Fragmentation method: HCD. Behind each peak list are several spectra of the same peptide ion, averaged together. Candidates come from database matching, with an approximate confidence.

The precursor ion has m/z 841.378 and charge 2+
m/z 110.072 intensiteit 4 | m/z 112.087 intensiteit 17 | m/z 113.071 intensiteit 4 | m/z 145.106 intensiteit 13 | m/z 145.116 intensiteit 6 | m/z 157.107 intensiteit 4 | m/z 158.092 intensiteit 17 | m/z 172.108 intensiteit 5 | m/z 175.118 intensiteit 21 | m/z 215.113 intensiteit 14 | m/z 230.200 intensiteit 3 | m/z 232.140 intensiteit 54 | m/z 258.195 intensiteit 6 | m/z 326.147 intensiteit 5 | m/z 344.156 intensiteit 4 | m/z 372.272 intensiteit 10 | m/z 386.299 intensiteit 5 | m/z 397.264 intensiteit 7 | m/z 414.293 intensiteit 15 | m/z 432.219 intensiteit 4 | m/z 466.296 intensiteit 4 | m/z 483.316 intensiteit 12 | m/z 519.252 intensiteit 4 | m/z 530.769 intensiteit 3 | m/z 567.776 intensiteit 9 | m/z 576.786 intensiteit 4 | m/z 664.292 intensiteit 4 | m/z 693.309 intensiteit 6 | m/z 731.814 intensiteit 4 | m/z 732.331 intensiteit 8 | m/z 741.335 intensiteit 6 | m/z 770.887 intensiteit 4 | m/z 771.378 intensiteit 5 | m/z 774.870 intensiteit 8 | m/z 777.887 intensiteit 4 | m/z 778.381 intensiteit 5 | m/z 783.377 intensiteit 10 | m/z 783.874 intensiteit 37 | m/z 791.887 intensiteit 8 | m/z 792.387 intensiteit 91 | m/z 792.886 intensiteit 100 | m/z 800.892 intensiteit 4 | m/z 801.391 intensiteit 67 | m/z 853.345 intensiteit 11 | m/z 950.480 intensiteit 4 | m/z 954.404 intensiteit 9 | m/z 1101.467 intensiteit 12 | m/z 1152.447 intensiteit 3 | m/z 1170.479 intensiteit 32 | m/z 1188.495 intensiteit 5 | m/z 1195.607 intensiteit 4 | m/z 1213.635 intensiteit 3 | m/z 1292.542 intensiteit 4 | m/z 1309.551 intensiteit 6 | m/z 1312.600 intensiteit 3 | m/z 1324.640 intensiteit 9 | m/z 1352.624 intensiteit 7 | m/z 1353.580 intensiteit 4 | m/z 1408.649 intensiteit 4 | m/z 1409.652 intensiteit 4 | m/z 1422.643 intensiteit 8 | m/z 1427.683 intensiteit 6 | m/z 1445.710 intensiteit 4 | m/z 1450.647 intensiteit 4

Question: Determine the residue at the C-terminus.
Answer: It is arginine (R).

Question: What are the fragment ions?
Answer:
  175.118 y1 +R
  232.140 y2 +G
  432.219 y4 +AE
  519.252 y5 +S
  693.309 y7 +SS
  853.345 y8 +C(cam)
  954.404 y9 +T
  1101.467 y10 +F
  258.195 b1 +(itraq4)-I
  414.293 b2 +R
  157.107 y1-H2O
  158.092 y1-NH3
  215.113 y2-NH3
  344.156 y3-NH3
  1170.479 y11-H3PO4
  397.264 b2-NH3
  483.316 b3-H3PO4
  576.786 b9-H3PO4²⁺
  1352.624 b11-H3PO4
  1409.652 b12-H3PO4
  230.200 a1
  386.299 a2
  792.387 p-H3PO4²⁺
  112.087 imm. R-NH3
  145.106 whole tag
  792.886 p-H3PO4²⁺+i

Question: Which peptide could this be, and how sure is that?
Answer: (itraq4)-IRS(ph)FTC(cam)SSSAEGR
Match probability: 0.99

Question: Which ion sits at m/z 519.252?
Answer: You are looking at y5 at m/z 519.252, which corresponds to the last 5 residues (SAEGR), charge 1+.

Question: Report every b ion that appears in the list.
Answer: b1 and b2.

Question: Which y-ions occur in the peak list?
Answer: y1, y2, y4, y5, y7, y8, y9 and y10.

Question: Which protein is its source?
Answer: Phosphatidylinositol 3,4,5-trisphosphate 5-phosphatase 1 (Inpp5d, Q9ES52), residues 1088 to 1100.